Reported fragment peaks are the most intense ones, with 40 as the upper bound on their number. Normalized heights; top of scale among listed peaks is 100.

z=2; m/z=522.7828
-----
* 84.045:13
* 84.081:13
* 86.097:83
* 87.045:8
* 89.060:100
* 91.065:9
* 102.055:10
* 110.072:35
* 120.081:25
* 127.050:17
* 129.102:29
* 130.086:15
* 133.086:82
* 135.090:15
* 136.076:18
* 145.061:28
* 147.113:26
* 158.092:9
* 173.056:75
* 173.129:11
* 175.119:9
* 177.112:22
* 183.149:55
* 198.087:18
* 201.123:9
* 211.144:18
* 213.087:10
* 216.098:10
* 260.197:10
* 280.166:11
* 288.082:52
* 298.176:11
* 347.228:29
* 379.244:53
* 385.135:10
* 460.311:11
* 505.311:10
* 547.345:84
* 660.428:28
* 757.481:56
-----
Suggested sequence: N(+0.98)GDPISISLK
Assignment confidence: 0.98
Molecular formula: C45H77N11O17 | Precursor mass error: +1.1 ppm | Protein: Coronin (coro1ca, A0A8P4KB27) | Residues: 1139-1148 | Measured neutral mass: 1043.551 Da
Peak identities: 84.081: immonium K-NH3, 86.097: immonium L/I, 129.102: y(1)-H2O, 130.086: y(1)-NH3, 145.061: a(2), 147.113: y(1), 173.056: b(2), 173.129: internal IS-CO, 183.149: internal PI-CO, 201.123: internal IS, 211.144: internal PI, 213.087: internal DP, 260.197: y(2), 280.166: internal PIS-H2O, 288.082: b(3), 298.176: internal PIS, 347.228: y(3), 379.244: y(7) 2+, 385.135: b(4), 460.311: y(4), 547.345: y(5), 660.428: y(6), 757.481: y(7)

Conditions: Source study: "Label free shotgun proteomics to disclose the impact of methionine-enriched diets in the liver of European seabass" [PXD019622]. The biological material was derived from Dicentrarchus labrax. Sample conditions: material: liver; time: 85 days of feeding. Proteins were digested with trypsin. Mass spectrometer used: Q Exactive.